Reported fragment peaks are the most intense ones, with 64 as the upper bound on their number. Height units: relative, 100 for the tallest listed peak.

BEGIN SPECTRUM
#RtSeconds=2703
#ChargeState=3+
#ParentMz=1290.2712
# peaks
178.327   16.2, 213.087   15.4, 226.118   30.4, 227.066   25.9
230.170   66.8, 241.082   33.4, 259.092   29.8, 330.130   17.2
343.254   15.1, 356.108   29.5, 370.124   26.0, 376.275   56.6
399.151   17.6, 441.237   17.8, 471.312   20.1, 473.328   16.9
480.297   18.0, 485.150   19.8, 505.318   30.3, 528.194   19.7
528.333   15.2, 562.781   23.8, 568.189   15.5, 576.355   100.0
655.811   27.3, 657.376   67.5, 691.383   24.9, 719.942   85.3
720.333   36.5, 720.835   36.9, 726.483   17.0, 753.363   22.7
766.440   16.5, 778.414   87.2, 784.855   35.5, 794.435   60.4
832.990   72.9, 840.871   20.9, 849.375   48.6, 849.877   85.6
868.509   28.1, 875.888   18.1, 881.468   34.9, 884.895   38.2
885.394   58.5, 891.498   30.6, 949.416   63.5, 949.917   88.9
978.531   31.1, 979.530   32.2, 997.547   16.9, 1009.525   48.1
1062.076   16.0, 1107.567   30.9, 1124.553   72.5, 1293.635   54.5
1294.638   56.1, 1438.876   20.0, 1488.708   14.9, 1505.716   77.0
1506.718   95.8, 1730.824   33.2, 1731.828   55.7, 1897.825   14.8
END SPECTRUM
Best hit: (tmt)-LQGEHSQN(deam)GEEEEAEIQPQPDGEESISDAEK(tmt)
Match probability: 0.98
Mods: a TMT 6/10/11-plex tag on the N-terminus, deamidation on N8 and a TMT 6/10/11-plex tag on K31; Monoisotopic mass: 3867.7812 Da; Precursor mass error: +2.7 ppm; Explained intensity: 81%; Bond coverage: 25 of 30; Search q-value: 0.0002; Protein match: RILP-like protein 1 (Rilpl1, Q9JJC6); Protein positions: 254-284; Taxon: Mus musculus; Observed mass: 3867.792 Da
Peak labels: 213.087 = int(PD), 226.118 = int(QP), 230.170 = tag ion, 241.082 = int(EE-H2O), 259.092 = int(EE), 330.130 = int(EEA), 343.254 = b1, 376.275 = y1, 399.151 = int(PDGE), 441.237 = b6²⁺, 471.312 = b2, 505.318 = y2, 528.194 = int(PDGEE), 528.333 = b3, 562.781 = b8²⁺, 576.355 = y3, 655.811 = b10²⁺, 657.376 = b4, 691.383 = y4, 720.333 = b11²⁺, 720.835 = b11²⁺ isotope, 753.363 = y12²⁺, 766.440 = a5, 778.414 = y5, 784.855 = b12²⁺, 794.435 = b5, 849.375 = b13²⁺, 849.877 = b13²⁺ isotope, 875.888 = b14-H2O²⁺, 881.468 = b6, 884.895 = b14²⁺, 885.394 = b14²⁺ isotope, 891.498 = y6, 949.416 = b15²⁺, 949.917 = b15²⁺ isotope, 978.531 = y7, 979.530 = y7 isotope, 1009.525 = b7, 1107.567 = y8, 1124.553 = b8, 1293.635 = y10, 1294.638 = y10 isotope, 1505.716 = y12, 1506.718 = y12 isotope, 1730.824 = y14, 1731.828 = y14 isotope, 1897.825 = b15

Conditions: Organism of origin: Mus musculus. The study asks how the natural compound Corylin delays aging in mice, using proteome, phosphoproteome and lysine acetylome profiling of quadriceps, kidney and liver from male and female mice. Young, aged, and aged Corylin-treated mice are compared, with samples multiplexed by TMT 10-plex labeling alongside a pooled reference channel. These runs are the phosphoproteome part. Conditions of this sample: strain: C57BL/6J; material: quadriceps muscle; extract: TiO2 phosphopeptide enrichment (acetyl-lysine flow-through); sex: female; mixed groups: young, aged, aged + Corylin, pooled reference. The proteins were cleaved with trypsin. Instrument: Orbitrap Fusion Lumos.